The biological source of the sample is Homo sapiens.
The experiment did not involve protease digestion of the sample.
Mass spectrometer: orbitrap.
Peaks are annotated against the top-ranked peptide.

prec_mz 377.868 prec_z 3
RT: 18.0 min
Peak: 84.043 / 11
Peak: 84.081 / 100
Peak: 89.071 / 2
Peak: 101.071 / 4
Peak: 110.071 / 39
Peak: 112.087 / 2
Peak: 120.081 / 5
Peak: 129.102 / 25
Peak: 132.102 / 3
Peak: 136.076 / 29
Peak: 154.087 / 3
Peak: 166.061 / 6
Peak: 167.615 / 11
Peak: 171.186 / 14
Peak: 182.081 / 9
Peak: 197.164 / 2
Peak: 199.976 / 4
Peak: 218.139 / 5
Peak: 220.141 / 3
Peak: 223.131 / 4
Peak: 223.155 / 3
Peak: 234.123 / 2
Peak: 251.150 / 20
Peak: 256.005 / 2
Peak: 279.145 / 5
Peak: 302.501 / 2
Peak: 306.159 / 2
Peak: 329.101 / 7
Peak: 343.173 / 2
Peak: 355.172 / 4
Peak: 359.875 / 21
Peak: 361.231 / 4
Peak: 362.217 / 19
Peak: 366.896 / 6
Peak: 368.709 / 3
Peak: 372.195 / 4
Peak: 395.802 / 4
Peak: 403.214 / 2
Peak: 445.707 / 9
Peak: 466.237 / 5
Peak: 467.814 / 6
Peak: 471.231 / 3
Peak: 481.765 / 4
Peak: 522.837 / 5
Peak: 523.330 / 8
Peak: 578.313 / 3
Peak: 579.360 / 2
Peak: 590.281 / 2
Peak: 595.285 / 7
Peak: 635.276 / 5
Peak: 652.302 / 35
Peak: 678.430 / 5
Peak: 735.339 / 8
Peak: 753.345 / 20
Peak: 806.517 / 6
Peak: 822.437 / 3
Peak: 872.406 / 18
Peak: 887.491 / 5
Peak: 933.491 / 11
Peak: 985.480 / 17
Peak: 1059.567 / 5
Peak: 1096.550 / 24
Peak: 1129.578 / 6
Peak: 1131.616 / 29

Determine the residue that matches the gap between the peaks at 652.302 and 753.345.
The spacing of 101.043 matches threonine (T), whose residue mass is 101.048.

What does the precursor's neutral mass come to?
Evaluating 3 × (m/z − 1.00728) gives 1130.582 Da.

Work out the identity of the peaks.
182.081: y(1) +Y, 466.237: y(3) +RQ, 595.285: y(4) +E, 652.302: y(5) +G, 753.345: y(6) +T, 445.707: y(7)^2 +H, 635.276: y(5)-17, 735.339: y(6)-18, 872.406: y(7)-18, 985.480: y(8)-18, 361.231: b(3)-18, 362.217: b(3)-17, 403.214: b(7)-17^2, 933.491: b(8)-17, 372.195: precursor-17^3, 343.173: int. GER, 471.231: int. GERQ, 84.043: E-18 immonium, 84.081: K-17 immonium, 101.071: Q immonium, 110.071: H immonium, 112.087: R-17 immonium, 136.076: Y immonium

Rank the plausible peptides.
KIHTGERQY
ID confidence: confident, 99%

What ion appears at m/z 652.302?
The ion y(5) accounts for m/z 652.302: the last 5 residues (GERQY), charge 1+.